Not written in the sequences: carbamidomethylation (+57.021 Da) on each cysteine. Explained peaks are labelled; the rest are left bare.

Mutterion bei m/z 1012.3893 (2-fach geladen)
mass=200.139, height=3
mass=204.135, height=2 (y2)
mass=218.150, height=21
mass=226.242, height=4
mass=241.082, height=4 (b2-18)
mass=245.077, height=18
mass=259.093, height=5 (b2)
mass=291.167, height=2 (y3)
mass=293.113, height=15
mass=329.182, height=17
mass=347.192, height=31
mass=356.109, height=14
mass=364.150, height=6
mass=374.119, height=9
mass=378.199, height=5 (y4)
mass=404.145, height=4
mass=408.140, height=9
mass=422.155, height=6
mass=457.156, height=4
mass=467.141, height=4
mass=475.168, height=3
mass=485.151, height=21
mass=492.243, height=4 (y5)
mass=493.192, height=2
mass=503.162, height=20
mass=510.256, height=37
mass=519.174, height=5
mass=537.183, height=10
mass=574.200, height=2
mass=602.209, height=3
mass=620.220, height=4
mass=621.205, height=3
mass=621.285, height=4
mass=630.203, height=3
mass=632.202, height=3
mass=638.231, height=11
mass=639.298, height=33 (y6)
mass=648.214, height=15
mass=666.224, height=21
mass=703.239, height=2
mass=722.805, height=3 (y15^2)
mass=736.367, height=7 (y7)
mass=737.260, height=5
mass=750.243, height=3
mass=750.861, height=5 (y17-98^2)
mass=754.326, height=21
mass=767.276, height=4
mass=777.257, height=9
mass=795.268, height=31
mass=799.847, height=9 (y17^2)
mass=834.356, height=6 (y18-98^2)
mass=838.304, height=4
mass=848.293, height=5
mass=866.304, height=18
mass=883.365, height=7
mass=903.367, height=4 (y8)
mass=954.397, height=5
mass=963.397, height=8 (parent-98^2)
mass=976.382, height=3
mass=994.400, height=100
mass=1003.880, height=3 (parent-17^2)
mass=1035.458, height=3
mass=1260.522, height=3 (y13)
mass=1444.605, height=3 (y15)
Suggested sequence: EES(ph)PGPSGGGSVS(ph)PFNSSGK
Estimated probability: 0.95
Alternative assignments: none in contention
PTMs: phosphorylation on S3 and phosphorylation on S13 | Formula: C77H120N22O38P2 | Monoisotopic mass: 2022.7609 Da | Precursor mass error: +1.5 ppm | Backbone bonds with an ion: 11 of 19 | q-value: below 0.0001 | Neutral mass: 2022.764 Da | Residues whose order the peaks leave open: P4-G5, P6-S7, G8-V12, G19-K20

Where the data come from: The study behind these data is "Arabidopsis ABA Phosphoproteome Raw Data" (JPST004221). The sample was prepared from Arabidopsis thaliana. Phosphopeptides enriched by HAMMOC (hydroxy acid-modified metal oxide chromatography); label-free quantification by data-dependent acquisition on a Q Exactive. The digestion used trypsin. Precursors were fragmented using HCD; instrument: Q Exactive.